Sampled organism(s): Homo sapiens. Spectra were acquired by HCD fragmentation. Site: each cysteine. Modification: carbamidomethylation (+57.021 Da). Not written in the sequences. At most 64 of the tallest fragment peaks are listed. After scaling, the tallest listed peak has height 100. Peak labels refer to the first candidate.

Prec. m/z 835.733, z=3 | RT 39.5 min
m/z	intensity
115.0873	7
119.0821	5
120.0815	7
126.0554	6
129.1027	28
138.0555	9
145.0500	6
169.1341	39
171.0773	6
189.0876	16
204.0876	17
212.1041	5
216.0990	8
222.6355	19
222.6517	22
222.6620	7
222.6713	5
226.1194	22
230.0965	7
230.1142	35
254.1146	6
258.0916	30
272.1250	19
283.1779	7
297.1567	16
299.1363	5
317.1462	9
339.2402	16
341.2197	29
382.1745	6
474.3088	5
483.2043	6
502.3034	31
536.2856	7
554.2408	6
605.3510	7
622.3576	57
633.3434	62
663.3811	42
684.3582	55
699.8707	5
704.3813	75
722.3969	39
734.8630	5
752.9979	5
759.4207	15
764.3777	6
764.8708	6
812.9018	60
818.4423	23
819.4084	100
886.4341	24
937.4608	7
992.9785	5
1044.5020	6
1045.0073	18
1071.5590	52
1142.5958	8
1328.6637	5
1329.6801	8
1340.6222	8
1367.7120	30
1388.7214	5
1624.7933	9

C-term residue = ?
Lysine, i.e. K.

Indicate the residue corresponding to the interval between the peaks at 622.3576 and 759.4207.
The spacing of 137.0631 matches histidine (H), whose residue mass is 137.0589.

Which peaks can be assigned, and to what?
[(812.90, "y15(2+)"), (622.36, "y6"), (684.36, "y13(2+)"), (1071.56, "y10"), (1367.71, "y13"), (341.22, "y3"), (129.10, "y1-H2O"), (886.43, "y16(2+)"), (272.13, "b3-H2O"), (189.09, "b2"), (297.16, "int PQA"), (759.42, "y7"), (317.15, "int TQS"), (1624.79, "y15"), (1142.60, "y11"), (120.08, "imm(F)"), (536.29, "y10(2+)"), (1044.50, "y19(2+)"), (483.20, "int PCPQ"), (764.38, "y14(2+)"), (171.08, "b2-H2O"), (554.24, "int PCPQA"), (299.14, "int TQS-H2O")]

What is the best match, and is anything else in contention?
STTQSQTFPCPQAPSQHPPSPPK
Est. probability: 99%
Close rivals: nothing close

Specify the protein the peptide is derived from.
Mitogen-activated protein kinase kinase kinase 6 (MAP3K6, O95382), residues 938 to 960.